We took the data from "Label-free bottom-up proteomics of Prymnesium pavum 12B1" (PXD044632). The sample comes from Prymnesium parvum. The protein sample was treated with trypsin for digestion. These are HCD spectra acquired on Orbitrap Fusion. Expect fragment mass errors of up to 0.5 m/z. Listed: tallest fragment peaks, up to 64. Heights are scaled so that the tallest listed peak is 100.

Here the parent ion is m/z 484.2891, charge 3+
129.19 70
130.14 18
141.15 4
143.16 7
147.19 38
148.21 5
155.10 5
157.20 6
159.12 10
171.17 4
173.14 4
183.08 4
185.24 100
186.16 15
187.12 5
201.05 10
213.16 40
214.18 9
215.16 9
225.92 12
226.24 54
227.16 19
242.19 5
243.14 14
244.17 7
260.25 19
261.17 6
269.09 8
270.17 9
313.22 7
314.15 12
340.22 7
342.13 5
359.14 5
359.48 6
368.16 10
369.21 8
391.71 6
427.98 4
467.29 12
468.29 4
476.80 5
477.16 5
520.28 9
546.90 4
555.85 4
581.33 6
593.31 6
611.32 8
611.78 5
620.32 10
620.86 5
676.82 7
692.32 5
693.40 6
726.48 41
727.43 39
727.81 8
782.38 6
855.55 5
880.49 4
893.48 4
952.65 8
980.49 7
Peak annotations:
147.19: y1+ +K
260.25: y2+ +L
359.48: y3+ +V
726.48: y8+
427.98: y9++ +K
520.28: y11++ +SP
620.32: y13++ +EA
213.16: b2+ +VL
129.19: y1-H2O+
242.19: y2-H2O+
243.14: y2-NH3+
185.24: a2+
314.15: a3+
Sequence: VLEASPKPGGGVVLK - almost certain
Modifications: none; Precursor mass error: -6.9 ppm; Intensity explained: 45%; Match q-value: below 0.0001; From protein: Dihydrolipoyl dehydrogenase (AB1Y20_007235, A0AB34ITY1); Protein's organism: Prymnesium parvum